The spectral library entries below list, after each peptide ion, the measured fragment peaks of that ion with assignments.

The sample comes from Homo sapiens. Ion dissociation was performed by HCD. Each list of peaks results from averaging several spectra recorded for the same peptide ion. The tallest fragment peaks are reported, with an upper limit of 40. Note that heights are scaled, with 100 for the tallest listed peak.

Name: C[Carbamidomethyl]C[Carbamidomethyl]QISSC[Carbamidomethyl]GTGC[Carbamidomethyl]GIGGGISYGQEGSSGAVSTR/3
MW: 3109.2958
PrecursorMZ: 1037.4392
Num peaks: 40
101.071 8 imm(Q)
133.043 18 a1+
136.076 10 imm(Y)
143.118 8
175.119 20 y1+
178.065 10
186.087 7 GQ internal
223.108 12
257.163 9
276.102 9
276.168 12 y2+
289.096 9 C[Carbamidomethyl]Q internal
321.069 31 b2+
358.119 10
363.199 82 y3+
449.128 67 b3+
451.125 8
462.268 27 y4+
530.757 7 y11-H2O++
533.304 10 y5+
534.219 10 a4+
562.213 48 b4+
590.326 32 y6+
631.235 11 b5-H2O+
649.243 14 b5+
649.804 8 y13++
677.360 34 y7+
764.391 22 y8+
821.413 100 y9+
932.445 8 y10-H2O+
950.456 62 y10+
1054.380 8 b9+
1078.519 15 y11+
1103.459 7
1118.514 8 y12-NH3+
1135.536 74 y12+
1147.478 7
1298.602 28 y13+
1385.632 49 y14+
1669.786 7 y18+
Chance of being right: 99%